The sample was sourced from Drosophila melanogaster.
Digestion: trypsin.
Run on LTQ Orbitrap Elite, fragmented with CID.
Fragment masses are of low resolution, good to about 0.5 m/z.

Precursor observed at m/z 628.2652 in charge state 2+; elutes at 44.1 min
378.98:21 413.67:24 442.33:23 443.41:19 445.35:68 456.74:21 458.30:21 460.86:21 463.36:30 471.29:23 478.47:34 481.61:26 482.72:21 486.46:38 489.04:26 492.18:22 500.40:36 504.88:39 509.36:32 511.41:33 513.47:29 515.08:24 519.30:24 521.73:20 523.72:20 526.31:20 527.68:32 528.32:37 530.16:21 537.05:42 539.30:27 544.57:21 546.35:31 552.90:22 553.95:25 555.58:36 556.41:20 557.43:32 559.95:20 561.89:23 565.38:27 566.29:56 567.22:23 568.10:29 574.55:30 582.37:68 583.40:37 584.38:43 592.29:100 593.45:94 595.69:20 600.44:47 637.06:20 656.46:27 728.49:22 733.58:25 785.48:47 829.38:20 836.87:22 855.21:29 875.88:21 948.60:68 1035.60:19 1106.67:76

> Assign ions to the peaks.
471.29 -> y4; 600.44 -> y5; 728.49 -> y6; 528.32 -> b5; 656.46 -> b6; 785.48 -> b7; 948.60 -> b8; 1035.60 -> b9; 1106.67 -> b10

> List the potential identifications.
ANNLDQEYSAM
Certainty: 99%